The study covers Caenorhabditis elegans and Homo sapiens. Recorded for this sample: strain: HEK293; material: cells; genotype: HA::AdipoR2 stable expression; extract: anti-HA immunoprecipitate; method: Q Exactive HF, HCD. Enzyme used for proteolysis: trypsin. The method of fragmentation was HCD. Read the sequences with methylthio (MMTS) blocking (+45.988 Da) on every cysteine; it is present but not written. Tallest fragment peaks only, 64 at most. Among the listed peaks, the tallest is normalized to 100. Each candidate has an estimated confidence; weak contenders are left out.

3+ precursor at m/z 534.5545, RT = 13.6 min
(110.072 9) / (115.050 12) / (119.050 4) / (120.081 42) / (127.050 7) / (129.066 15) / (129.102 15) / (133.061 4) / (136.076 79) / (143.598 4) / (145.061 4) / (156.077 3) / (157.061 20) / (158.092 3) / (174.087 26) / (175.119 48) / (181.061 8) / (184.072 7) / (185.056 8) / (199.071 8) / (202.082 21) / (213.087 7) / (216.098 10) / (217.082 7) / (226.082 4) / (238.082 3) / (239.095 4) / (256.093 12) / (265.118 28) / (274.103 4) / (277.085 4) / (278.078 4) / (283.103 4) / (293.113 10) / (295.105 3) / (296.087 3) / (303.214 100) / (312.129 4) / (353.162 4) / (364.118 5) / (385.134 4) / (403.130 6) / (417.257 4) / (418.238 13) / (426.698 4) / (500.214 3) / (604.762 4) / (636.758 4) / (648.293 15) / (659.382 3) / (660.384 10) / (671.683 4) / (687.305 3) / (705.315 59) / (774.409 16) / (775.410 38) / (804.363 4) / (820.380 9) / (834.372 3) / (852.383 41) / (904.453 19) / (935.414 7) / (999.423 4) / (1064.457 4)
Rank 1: NSQGSEM[Oxidation]FGDDDKR, very high
Modifications: oxidation on M7 | Molecular formula: C62H96N20O28S | Theoretical neutral mass: 1600.6424 Da | Mass error: -0.4 ppm | Matched intensity: 58% | Bond coverage: 9 of 13 | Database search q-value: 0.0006 | From protein: Desmoplakin (DSP, P15924) | Species: Homo sapiens
Interpreted peaks:
120.081	imm F
127.050	internal-GS-H2O
143.598	y(2)-NH3++
145.061	internal-GS
158.092	y(1)-NH3
174.087	a(2)
175.119	y(1)
184.072	b(2)-H2O
185.056	b(2)-NH3
199.071	internal-SE-H2O
202.082	b(2)
216.098	internal-SQ
217.082	internal-SE
256.093	internal-GSE-H2O
274.103	internal-GSE
277.085	internal-EM[Oxidation]
303.214	y(2)
312.129	b(3)-H2O
353.162	y(6)++
364.118	internal-SEM[Oxidation]
418.238	y(3)
426.698	y(7)++
500.214	y(8)++
604.762	y(11)-CH4SO++
636.758	y(11)++
648.293	y(5)
687.305	y(6)-H2O
705.315	y(6)
834.372	y(7)-H2O
852.383	y(7)
935.414	y(8)-CH4SO
999.423	y(8)
1064.457	y(9)-CH4SO